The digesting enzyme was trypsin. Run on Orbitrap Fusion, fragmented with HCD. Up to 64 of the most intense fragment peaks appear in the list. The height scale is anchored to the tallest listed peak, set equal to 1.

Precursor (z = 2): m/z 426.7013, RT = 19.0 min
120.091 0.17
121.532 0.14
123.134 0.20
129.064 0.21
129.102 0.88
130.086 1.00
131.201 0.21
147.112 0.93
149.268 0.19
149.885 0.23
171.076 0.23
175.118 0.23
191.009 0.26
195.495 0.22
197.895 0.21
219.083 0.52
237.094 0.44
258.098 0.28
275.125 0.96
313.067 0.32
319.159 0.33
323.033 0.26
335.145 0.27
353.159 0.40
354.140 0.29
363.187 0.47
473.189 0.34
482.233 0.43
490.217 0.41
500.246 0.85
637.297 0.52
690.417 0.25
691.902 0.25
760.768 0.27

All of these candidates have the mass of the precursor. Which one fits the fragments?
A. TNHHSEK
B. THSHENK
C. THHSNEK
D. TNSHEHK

Which one? A, TNHHSEK. Matched b and y ion counts: 7 for A, 1 for B, 1 for C and 3 for D.

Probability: 95%
Labelled peaks: y1-NH3 (130.086), int HH (275.125), y1 (147.112), y1-H2O (129.102), y4 (500.246), y5 (637.297), y3 (363.187), b4-NH3(2+) (237.094), y4-H2O (482.233), b4 (490.217), b3 (353.159), b4-NH3 (473.189), y5(2+) (319.159), int HSE (354.140), b3-H2O (335.145)